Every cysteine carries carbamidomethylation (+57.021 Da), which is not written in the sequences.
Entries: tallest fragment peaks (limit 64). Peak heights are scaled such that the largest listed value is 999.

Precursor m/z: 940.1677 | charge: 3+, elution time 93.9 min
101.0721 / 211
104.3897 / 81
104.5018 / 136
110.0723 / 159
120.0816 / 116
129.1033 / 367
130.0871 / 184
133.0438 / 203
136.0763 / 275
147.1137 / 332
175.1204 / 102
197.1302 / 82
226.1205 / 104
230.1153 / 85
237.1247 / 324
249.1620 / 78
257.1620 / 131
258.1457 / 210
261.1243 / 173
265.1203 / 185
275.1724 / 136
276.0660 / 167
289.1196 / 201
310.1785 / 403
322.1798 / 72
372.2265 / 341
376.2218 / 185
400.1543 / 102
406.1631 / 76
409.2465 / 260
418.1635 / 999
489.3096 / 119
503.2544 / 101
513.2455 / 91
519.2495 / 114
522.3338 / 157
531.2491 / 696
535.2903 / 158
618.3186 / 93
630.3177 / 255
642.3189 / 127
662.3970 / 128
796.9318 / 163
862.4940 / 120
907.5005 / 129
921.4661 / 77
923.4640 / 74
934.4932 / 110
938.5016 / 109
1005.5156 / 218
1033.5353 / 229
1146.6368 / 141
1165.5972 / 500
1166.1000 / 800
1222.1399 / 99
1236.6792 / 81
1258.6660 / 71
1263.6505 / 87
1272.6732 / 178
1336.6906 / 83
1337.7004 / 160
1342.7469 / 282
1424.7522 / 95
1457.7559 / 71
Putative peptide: LYQSIERDPILQTRPEQFDITQK, probability 0.60
Peaks accounted for: 101.07 = imm(Q); 120.08 = imm(F); 129.10 = y1-H2O; 130.09 = y1-NH3; 136.08 = imm(Y); 147.11 = y1; 249.16 = a2; 257.16 = y2-H2O; 258.15 = y2-NH3; 275.17 = y2; 376.22 = y3; 489.31 = y4; 503.25 = b8^2; 907.50 = y15^2; 934.49 = precursor-NH3^3; 1005.52 = b8; 1165.60 = b19^2; 1166.10 = b19^2 13C; 1222.14 = b20^2; 1263.65 = b21-H2O^2; 1272.67 = b21^2; 1336.69 = b22^2

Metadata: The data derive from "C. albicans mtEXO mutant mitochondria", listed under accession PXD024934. The sample derives from Candida albicans. Experimental condition: material: isolated mitochondria; extract: FASP trypsin digest. The protease used was trypsin. Tandem mass spectra were obtained on LTQ Orbitrap Elite by means of HCD fragmentation.